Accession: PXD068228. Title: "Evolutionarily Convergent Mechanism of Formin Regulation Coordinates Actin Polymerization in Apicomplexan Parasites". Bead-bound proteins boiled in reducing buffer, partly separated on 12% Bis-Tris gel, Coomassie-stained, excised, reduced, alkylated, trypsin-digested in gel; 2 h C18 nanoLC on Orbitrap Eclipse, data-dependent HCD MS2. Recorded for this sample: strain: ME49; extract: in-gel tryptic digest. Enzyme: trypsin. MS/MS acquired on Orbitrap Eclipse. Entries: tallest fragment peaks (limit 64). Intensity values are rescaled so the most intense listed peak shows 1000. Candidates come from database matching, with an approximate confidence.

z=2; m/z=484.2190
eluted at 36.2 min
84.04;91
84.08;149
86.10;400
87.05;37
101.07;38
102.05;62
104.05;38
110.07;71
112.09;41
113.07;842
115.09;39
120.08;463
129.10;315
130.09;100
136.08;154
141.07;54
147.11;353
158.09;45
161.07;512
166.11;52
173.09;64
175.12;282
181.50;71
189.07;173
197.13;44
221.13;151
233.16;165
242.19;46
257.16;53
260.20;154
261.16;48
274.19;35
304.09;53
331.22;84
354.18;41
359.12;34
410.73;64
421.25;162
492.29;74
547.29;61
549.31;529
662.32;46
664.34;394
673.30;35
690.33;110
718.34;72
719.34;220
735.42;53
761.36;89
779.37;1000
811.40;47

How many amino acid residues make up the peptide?
Number of residues: 9.

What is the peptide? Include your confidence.
GMDDGAFVR
How sure: confident, 99%

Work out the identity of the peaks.
779.37 (y7+), 549.31 (y5+), 161.07 (a2+), 120.08 (imm F), 664.34 (y6+), 175.12 (y1+), 189.07 (b2+), 421.25 (y3+), 761.36 (y7-H2O+), 492.29 (y4+), 304.09 (b3+), 257.16 (y2-NH3+), 158.09 (y1-NH3+), 112.09 (imm R-NH3), 104.05 (imm M), 274.19 (y2+), 359.12 (internal DDGA)